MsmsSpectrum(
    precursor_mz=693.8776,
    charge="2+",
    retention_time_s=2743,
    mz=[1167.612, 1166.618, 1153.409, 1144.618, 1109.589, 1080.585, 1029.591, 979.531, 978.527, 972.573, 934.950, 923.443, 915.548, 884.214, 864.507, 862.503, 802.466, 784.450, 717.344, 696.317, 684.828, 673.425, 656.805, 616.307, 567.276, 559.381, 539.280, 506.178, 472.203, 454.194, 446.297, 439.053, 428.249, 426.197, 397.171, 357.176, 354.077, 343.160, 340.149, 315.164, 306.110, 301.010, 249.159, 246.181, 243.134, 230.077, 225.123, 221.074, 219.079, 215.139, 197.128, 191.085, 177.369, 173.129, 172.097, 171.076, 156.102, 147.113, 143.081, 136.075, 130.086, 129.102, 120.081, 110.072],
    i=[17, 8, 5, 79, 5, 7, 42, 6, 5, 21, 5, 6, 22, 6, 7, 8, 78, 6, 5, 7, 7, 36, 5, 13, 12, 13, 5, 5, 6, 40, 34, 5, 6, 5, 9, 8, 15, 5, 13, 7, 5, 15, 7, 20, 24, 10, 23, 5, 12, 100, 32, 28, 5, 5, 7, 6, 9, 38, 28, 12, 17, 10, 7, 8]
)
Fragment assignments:
| m/z | ion |
|---|---|
| 147.113 | y1 +K |
| 246.181 | y2 +V |
| 446.297 | y3 +K(+72.02) |
| 559.381 | y4 +I |
| 673.425 | y5 +N |
| 802.466 | y6 +E |
| 915.548 | y7 +L |
| 972.573 | y8 +G |
| 1029.591 | y9 +G |
| 1144.618 | y10 +D |
| 243.134 | b2 +EI |
| 472.203 | b5 +DGG |
| 129.102 | y1-H2O |
| 130.086 | y1-NH3 |
| 784.450 | y6-H2O |
| 225.123 | b2-H2O |
| 340.149 | b3-H2O |
| 397.171 | b4-H2O |
| 454.194 | b5-H2O |
| 567.276 | b6-H2O |
| 696.317 | b7-H2O |
| 923.443 | b9-H2O |
| 215.139 | a2 |
| 230.077 | DGG internal |
| 343.160 | IDGG internal |
| 357.176 | LEN internal |
| 428.249 | NIK(+72.02) internal |
Candidate sequences:
  EIDGGLENIK(+72.02)VK [90%]
Modifications: lactylation on K10
Precursor error: +0.3 ppm
Share of listed intensity explained: 67%
Precursor neutral mass: 1385.741 Da

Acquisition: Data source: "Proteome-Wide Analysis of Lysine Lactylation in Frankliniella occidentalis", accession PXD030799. Species: Frankliniella sp. BIOUG14947-G11. Recorded for this sample: material: whole insect; extract: anti-lactyllysine immunoaffinity enrichment. Proteolytic enzyme: trypsin. Spectra from Q Exactive HF, fragmentation method HCD.